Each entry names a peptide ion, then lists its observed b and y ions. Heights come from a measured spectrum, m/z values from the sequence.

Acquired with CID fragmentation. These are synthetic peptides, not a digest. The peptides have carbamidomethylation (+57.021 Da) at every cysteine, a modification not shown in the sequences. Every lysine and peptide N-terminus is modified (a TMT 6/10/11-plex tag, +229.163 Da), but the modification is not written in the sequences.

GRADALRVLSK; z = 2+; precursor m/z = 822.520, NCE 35
376.276 (15.0) (y1+)
443.293 (7.0) (b2+)
463.308 (8.0) (y2+)
472.826 (1.0) (y6++)
485.293 (1.0) (b7++)
508.345 (8.0) (y7++)
514.330 (5.0) (b3+)
534.827 (1.0) (b8++)
576.392 (8.0) (y3+)
591.369 (3.0) (b9++)
629.357 (92.0) (b4+)
634.885 (9.0) (b10++)
675.460 (12.0) (y4+)
679.427 (2.0) (y10++)
700.394 (4.0) (b5+)
813.478 (94.0) (b6+)
831.561 (4.0) (y5+)
944.645 (4.0) (y6+)
969.579 (4.0) (b7+)
1015.683 (100.0) (y7+)
1068.648 (3.0) (b8+)
1130.709 (3.0) (y8+)
1181.732 (2.0) (b9+)
1201.747 (7.0) (y9+)
1268.764 (4.0) (b10+)

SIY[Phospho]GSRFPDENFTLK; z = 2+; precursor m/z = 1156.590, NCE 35
376.276 (31.0) (y1+)
430.286 (4.0) (b2+)
489.360 (16.0) (y2+)
560.773 (3.0) (b7++)
590.407 (11.0) (y3+)
596.824 (2.0) (y8++)
609.299 (1.0) (b8++)
666.813 (3.0) (b9++)
670.358 (1.0) (y9++)
673.316 (5.0) (b3+)
730.337 (6.0) (b4+)
731.334 (3.0) (b10++)
737.476 (14.0) (y4+)
748.409 (5.0) (y10++)
788.356 (2.0) (b11++)
791.925 (1.0) (y11++)
817.369 (3.0) (b5+)
820.436 (4.0) (y12++)
851.519 (27.0) (y5+)
861.890 (2.0) (b12++)
912.414 (4.0) (b13++)
941.951 (5.0) (y13++)
968.956 (2.0) (b14++)
973.471 (13.0) (b6+)
980.561 (100.0) (y6+)
998.493 (11.0) (y14++)
1095.588 (15.0) (y7+)
1120.539 (35.0) (b7+)
1192.641 (32.0) (y8+)
1217.592 (4.0) (b8+)
1332.619 (87.0) (b9+)
1339.710 (20.0) (y9+)
1461.661 (17.0) (b10+)
1495.811 (8.0) (y10+)
1575.704 (5.0) (b11+)
1582.843 (5.0) (y11+)
1639.864 (4.0) (y12+)
1722.773 (6.0) (b12+)
1823.820 (3.0) (b13+)
1936.904 (8.0) (b14+)
1995.978 (2.0) (y14+)

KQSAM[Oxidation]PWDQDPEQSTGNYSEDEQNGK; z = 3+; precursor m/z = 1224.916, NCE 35
376.276 (1.4) (y1+)
401.763 (2.7) (b3++)
433.297 (6.8) (y2+)
437.282 (2.7) (b4++)
510.799 (4.1) (b5++)
547.340 (4.1) (y3+)
559.326 (2.7) (b6++)
587.428 (4.1) (b1+)
675.399 (6.8) (y4+)
709.879 (28.4) (b8++)
715.487 (2.7) (b2+)
802.519 (1.4) (b3+)
804.441 (18.9) (y5+)
829.379 (2.7) (y13++)
831.422 (100.0) (b10++)
873.556 (8.1) (b4+)
879.948 (4.1) (b11++)
893.408 (6.8) (y14++)
919.468 (8.1) (y6+)
944.469 (10.8) (b12++)
957.929 (5.4) (y15++)
1006.456 (28.4) (y16++)
1008.498 (13.5) (b13++)
1020.591 (21.6) (b5+)
1048.511 (8.1) (y7+)
1052.015 (9.5) (b14++)
1063.969 (2.7) (y17++)
1102.538 (4.1) (b15++)
1117.644 (21.6) (b6+)
1127.999 (9.5) (y18++)
1131.049 (12.2) (b16++)
1135.543 (28.4) (y8+)
1185.512 (8.1) (y19++)
1188.071 (12.2) (b17++)
1269.602 (12.2) (b18++)
1298.606 (10.8) (y9+)
1303.723 (5.4) (b7+)
1327.078 (13.5) (y21++)
1400.596 (5.4) (y22++)
1412.649 (5.4) (y10+)
1418.750 (8.1) (b8+)
1435.153 (23.0) (b21++)
1436.114 (6.8) (y23++)
1469.671 (14.9) (y11+)
1479.630 (1.4) (y24++)
1499.674 (4.1) (b22++)
1546.809 (4.1) (b9+)
1563.704 (8.1) (b23++)
1570.718 (9.5) (y12+)
1620.725 (9.5) (b24++)
1649.236 (2.7) (b25++)
1657.750 (13.5) (y13+)
1661.836 (20.3) (b10+)
1758.889 (8.1) (b11+)
1785.809 (5.4) (y14+)